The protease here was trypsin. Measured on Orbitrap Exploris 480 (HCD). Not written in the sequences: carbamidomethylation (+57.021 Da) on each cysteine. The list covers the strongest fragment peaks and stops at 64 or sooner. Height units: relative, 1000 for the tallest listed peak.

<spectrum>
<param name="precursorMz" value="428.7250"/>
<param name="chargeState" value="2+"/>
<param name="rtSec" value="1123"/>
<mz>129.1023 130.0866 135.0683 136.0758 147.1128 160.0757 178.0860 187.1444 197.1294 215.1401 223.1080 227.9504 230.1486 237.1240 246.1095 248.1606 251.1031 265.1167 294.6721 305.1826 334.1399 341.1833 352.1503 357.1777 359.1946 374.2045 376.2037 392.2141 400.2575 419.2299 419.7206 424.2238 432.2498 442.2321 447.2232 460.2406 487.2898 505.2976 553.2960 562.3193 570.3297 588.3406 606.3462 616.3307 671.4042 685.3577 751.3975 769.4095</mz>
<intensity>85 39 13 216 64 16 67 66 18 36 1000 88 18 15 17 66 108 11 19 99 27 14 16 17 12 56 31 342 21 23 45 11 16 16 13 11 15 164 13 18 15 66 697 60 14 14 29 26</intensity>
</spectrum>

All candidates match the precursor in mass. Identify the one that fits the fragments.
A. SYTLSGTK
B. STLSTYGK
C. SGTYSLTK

A

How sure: very strong
Assignments:
y1-H2O+: 129.1023
y1-NH3+: 130.0866
imm. Y: 136.0758
y1+: 147.1128
int. TL-CO: 187.1444
int. TL-H2O: 197.1294
int. TL: 215.1401
a2+: 223.1080
y2-H2O+: 230.1486
int. YT-CO: 237.1240
int. SGT: 246.1095
y2+: 248.1606
b2+: 251.1031
int. YT: 265.1167
y6-H2O++: 294.6721
y3+: 305.1826
b3-H2O+: 334.1399
b3+: 352.1503
int. TLSG: 359.1946
y4-H2O+: 374.2045
y7-H2O++: 376.2037
y4+: 392.2141
p-H2O++: 419.7206
b4-H2O+: 447.2232
y5-H2O+: 487.2898
y5+: 505.2976
y6-H2O+: 588.3406
y6+: 606.3462
y7-H2O+: 751.3975
y7+: 769.4095